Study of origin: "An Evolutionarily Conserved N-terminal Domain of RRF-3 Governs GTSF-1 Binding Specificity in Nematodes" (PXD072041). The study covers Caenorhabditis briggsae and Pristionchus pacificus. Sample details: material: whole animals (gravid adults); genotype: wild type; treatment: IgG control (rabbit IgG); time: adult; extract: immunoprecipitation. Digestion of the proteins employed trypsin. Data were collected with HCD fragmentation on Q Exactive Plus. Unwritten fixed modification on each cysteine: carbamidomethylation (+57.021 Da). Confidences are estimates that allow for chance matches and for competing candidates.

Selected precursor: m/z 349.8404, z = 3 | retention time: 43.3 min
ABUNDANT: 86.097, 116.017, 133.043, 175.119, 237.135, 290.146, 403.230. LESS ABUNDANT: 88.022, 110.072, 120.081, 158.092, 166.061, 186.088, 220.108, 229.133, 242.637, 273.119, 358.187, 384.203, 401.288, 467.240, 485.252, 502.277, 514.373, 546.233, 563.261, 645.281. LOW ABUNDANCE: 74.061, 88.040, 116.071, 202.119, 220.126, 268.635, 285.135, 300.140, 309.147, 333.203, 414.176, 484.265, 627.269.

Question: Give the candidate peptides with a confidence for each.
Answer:
#1 VHFTCLDR (very high, 99%)

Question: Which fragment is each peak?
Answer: T immonium (74.061); L/I immonium (86.097); D immonium (88.040); H immonium (110.072); F immonium (120.081); C(cam) immonium (133.043); y1-NH3 (158.092); y1 (175.119); y3²⁺ (202.119); b2 (237.135); y2-NH3 (273.119); HF internal (285.135); y2 (290.146); b3 (384.203); y3 (403.230); b4-H2O (467.240); b4 (485.252); y4-NH3 (546.233); y4 (563.261); b5-H2O (627.269); b5 (645.281)

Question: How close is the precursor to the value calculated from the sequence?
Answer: Calculated m/z 349.8395 implies an error of +2.5 ppm.

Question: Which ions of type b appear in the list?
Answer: b2, b3, b4 and b5.

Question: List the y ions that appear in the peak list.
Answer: y1, y2, y3 and y4.

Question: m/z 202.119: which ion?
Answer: m/z 202.119 is assigned as y3²⁺, that is, the last 3 residues (LDR), charge 2+.